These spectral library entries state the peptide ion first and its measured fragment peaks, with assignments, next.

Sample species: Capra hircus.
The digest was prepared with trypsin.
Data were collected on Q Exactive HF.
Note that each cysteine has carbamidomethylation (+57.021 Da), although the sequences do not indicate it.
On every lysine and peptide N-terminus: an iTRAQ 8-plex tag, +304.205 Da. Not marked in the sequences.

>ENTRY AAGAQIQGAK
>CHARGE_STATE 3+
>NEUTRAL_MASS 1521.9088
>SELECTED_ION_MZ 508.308
# m/z	rel. int.	assignment
101.071	52.9	immonium Q
110.071	5.8
127.086	12.2
129.066	16.5	int(AG)
129.102	5.8
130.086	4.5
131.118	5.9
139.087	9.2
141.093	9.9
141.103	6.6
143.103	6.7
145.100	10.1
147.109	22.5
149.116	9.8
153.108	4.2
155.081	8.8
157.097	3.7
159.104	4.7
163.111	3.7
165.118	3.7
188.110	3.5
197.128	10.7
200.103	9.2	int(AQ)
201.182	31.7
203.183	28.3
205.190	17.2
219.192	34.1
221.194	24.3
223.201	16.1
224.144	7.1
225.120	3.9
227.122	4.1
242.149	6.1	int(QI)
252.655	14.1
257.124	5.4	int(GAQ)
286.141	4.2
288.177	11.1
290.153	9.0
305.208	17.9	tag ion
345.214	12.0
348.252	4.6	a1
359.721	4.9
376.245	46.8	b1
419.290	4.4	a2
447.282	30.4	b2
451.314	38.6	y1
503.301	5.0
504.304	100.0	b3
522.350	12.0	y2
547.346	20.0	a4
574.339	3.7	y9(2+)
575.341	64.9	b4
579.372	48.9	y3
592.367	19.0
620.380	5.6
621.383	8.7
675.405	16.7	a5
689.419	6.0	y4-18
690.405	19.5	y4-17
702.400	4.0
703.399	91.3	b5
707.432	9.1	y4
711.432	3.6
816.483	6.3	b6
//
Estimated confidence: 0.99

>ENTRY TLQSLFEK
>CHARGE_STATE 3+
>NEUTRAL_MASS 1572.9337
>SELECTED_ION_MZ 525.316
# m/z	rel. int.	assignment
101.071	75.6	immonium Q
147.110	51.6
150.102	24.4
153.109	27.1
159.090	28.7
171.242	35.6
171.308	30.8
171.325	29.9
201.182	68.2
203.184	48.0
219.193	72.5
221.195	66.1
227.412	27.1
227.437	27.0
249.125	25.1
286.140	27.8
305.211	45.2	tag ion
356.532	24.8
388.249	82.0
406.259	92.2	b1
451.316	100.0	y1
501.326	39.6	b2-18
519.340	70.3	b2
580.355	60.3	y2
647.399	49.9	b3
716.419	82.8	b4-18
727.416	40.2	y3
734.431	80.5	b4
802.016	29.3
1079.667	26.9
//
Estimated confidence: 0.99

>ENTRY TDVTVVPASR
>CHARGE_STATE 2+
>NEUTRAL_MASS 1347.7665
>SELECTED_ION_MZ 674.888
# m/z	rel. int.	assignment
110.071	11.9
112.087	6.3	immonium R-17
141.105	10.6
145.100	9.6
147.110	14.4
158.093	7.2	y1-17
159.104	6.0
163.111	6.1
169.097	12.7	int(PA)
175.119	42.7	y1
201.123	7.3	int(VT)
201.183	30.7
203.183	23.3
205.190	8.8
219.193	12.5
221.194	9.6
245.125	12.6	y2-17
256.130	8.3	int(PAS)
262.150	6.6	y2
273.157	5.8
282.181	6.5
305.210	7.2	tag ion
316.155	8.8
352.199	6.9
362.227	13.2
370.208	10.4
388.248	12.1
397.209	5.7
399.188	12.1
406.257	9.5	b1
413.214	49.1	y4-17
417.198	8.9
430.241	59.1	y4
498.254	12.7
503.284	6.5	b2-18
512.285	5.7	y5-17
521.283	54.0	b2
529.309	18.4	y5
620.354	13.5	b3
628.378	17.4	y6
665.885	11.5	precursor-18(2+)
677.379	6.6
703.388	19.3	b4-18
721.401	24.8	b4
729.425	32.9	y7
784.468	5.7
792.474	5.6	a5
802.459	10.6	b5-18
820.467	20.4	b5
828.493	87.1	y8
919.534	8.1	b6
926.492	5.5	y9-17
943.520	35.9	y9
1000.544	14.7
1026.557	7.9
1044.568	100.0
1130.590	5.9
1184.652	12.6
1188.662	8.5
1190.658	6.5
1200.663	6.4
1202.661	16.5
1206.672	15.9
1208.682	7.1
//
Estimated confidence: 0.99

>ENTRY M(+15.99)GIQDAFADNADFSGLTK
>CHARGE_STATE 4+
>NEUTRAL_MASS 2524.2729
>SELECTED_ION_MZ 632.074
# m/z	rel. int.	assignment
101.071	21.1	immonium Q
102.055	23.7
104.053	30.5	immonium M
110.071	55.4
133.043	17.0
136.076	18.6
139.087	13.9
141.093	20.0
143.105	15.4
143.118	31.0
145.100	32.3
147.109	42.0
149.117	16.8
153.108	16.5
159.105	17.4
163.111	12.1
165.118	13.1
186.088	15.4
187.072	12.7
191.120	12.3
201.182	59.9
203.184	42.5
205.191	20.5
219.192	55.6
221.195	39.9
223.201	18.0
226.627	27.5
227.425	13.2
230.078	17.4
235.109	19.7
244.092	36.6
297.681	35.2
301.115	16.4	int(ADN)
303.112	21.8
305.209	49.8	tag ion
388.249	19.2
404.277	37.8
418.293	45.7
433.217	38.1
445.266	16.2	b2-64
451.314	100.0	y1
452.245	69.2	b1
508.339	21.6
509.266	57.4	b2
519.335	18.6
547.347	12.5
548.365	63.4
552.362	83.6	y2
594.354	15.3	a3
621.420	25.2
622.350	52.9	b3
661.449	14.3
701.414	12.2
719.384	90.7
722.465	20.7	y4
801.440	23.2	b5-64
809.502	16.4	y5
822.434	13.0
850.423	53.5
865.435	45.6	b5
872.475	14.8	b6-64
927.553	13.6
936.473	48.7	b6
963.509	14.5
//
Estimated confidence: 0.99

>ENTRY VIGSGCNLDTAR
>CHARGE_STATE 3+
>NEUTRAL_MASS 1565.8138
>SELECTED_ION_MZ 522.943
# m/z	rel. int.	assignment
104.017	15.7
127.051	4.7
129.048	3.9
130.032	18.4
139.087	3.5
141.092	10.7
145.061	4.0
145.101	6.5
147.059	28.7
147.109	13.3
149.116	3.1
153.108	16.4
156.077	3.6
157.134	4.0
158.093	10.1	y1-17
159.077	2.7
159.104	2.8
163.111	3.1
175.119	24.2	y1
184.071	5.5
185.129	5.8
187.054	3.8
200.139	5.7
203.067	2.7
204.081	6.0
229.130	5.9	y2-17
232.076	3.1
240.134	3.7
242.150	9.1
244.076	3.1
246.156	5.0	y2
256.093	3.0
289.097	3.1
304.226	5.5
305.208	19.3
316.161	3.9
321.148	3.2
333.188	44.0
336.720	4.1
376.283	15.1	a1
399.202	5.5
403.277	6.6
404.277	100.0	b1
416.226	3.8
431.190	6.6
448.215	29.5
489.368	3.4	a2
517.360	17.1	b2
561.299	16.0
574.381	10.9	b3
658.315	8.6
661.417	3.4	b4
675.342	24.0
686.313	3.2
718.434	6.2	b5
729.355	3.4
733.363	12.9
787.461	4.2
849.397	5.8	y7
861.419	7.3
906.422	7.1	y8
932.460	4.6
1033.437	2.8	y10-17
1050.465	5.5	y10
//
Estimated confidence: 0.99

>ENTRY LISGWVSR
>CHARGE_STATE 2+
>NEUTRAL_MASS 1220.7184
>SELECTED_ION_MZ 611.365
# m/z	rel. int.	assignment
110.072	4.9
112.087	9.9	immonium R-17
130.064	7.9
141.092	12.7
143.108	6.7
145.101	15.9
147.109	15.3
149.117	6.4
158.093	9.9	y1-17
159.091	36.0	immonium W
159.104	4.9
163.111	8.5
165.117	4.5
175.119	36.1	y1
182.154	5.1
187.108	3.8
201.182	26.4
203.184	19.0
205.191	6.1
219.192	11.1
221.195	9.1
227.436	6.3
244.109	7.8
245.125	11.5	y2-17
259.093	14.0
262.152	7.8	y2
304.225	13.3
305.210	16.1	tag ion
331.140	22.7	int(SGW)
344.195	6.9	y3-17
361.221	6.4	y3
390.298	11.0	a1
416.229	6.7
418.293	42.8	b1
430.210	7.9	int(SGWV)
444.224	7.2	int(ISGW)
451.313	5.0
489.326	4.8
529.307	5.8
531.375	11.7	b2
543.294	4.6
547.300	4.6	y4
560.369	5.7
576.361	4.3
604.319	11.8	y5
675.427	16.8	b4
691.351	34.1	y6
786.432	5.0	y7-18
804.437	48.5	y7
814.423	8.7
833.517	11.3	a5
861.505	7.9	b5
899.508	9.8
917.520	100.0
1001.530	5.8
1003.539	9.7
1057.603	3.9
1061.628	5.9
1062.599	4.0
1063.628	3.9
1073.612	4.5
1075.625	22.8
1079.626	22.4
1081.619	10.4
//
Estimated confidence: 0.99